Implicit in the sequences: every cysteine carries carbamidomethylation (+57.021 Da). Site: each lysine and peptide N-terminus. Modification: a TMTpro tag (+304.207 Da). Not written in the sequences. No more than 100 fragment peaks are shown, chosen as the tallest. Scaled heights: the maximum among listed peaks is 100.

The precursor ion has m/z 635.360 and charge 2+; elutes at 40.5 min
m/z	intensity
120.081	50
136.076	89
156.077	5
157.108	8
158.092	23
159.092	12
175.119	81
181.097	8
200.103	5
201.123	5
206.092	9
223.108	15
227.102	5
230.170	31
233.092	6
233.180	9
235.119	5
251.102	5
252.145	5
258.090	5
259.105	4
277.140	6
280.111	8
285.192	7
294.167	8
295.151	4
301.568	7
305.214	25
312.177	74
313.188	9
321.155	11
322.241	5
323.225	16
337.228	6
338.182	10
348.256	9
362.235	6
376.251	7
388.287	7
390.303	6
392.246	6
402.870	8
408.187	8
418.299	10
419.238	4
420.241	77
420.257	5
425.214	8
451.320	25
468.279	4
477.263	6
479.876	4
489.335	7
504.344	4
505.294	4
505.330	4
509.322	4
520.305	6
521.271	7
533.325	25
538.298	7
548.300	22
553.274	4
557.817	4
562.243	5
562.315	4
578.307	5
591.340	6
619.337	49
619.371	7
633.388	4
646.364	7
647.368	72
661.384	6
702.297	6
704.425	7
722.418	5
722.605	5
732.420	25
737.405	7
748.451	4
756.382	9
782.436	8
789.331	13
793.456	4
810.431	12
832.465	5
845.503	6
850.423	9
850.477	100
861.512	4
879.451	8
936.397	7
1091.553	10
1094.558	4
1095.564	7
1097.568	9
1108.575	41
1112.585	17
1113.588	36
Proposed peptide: DGAAILSYR
Posterior probability: 99%
Modifications: only the fixed ones; Chemical formula: C50[13C]7H93N13[15N]2O17; Theoretical neutral mass: 1268.7049 Da; Share of listed intensity explained: 44%; Bonds covered: 8 of 8; From protein: Nuclear pore membrane glycoprotein 210 (Nup210, P11654); Organism: Rattus norvegicus
Peak labels:
y8	850.477
immonium Y	136.076
y1	175.119
b1	420.241
b4	619.337
b5	732.420
tag ion	305.214
y1-NH3	158.092
b3	548.300
y2-NH3	321.155
y2	338.182
internal GAAI	313.188
y3-NH3	408.187
y1-H2O	157.108
y3	425.214
y4	538.298
a5	704.425
y4-NH3	521.271
a1	392.246
b6	845.503
a3	520.305
b2	477.263
a4	591.340
y8-H2O	832.465
internal GAA	200.103
y6	722.418
y7	793.456

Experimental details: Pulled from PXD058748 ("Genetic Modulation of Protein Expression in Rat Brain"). Organism(s): Rattus norvegicus. Recorded for this sample: material: whole brain. enzyme=trypsin. Fragmentation was carried out by HCD, with Orbitrap Fusion as the instrument.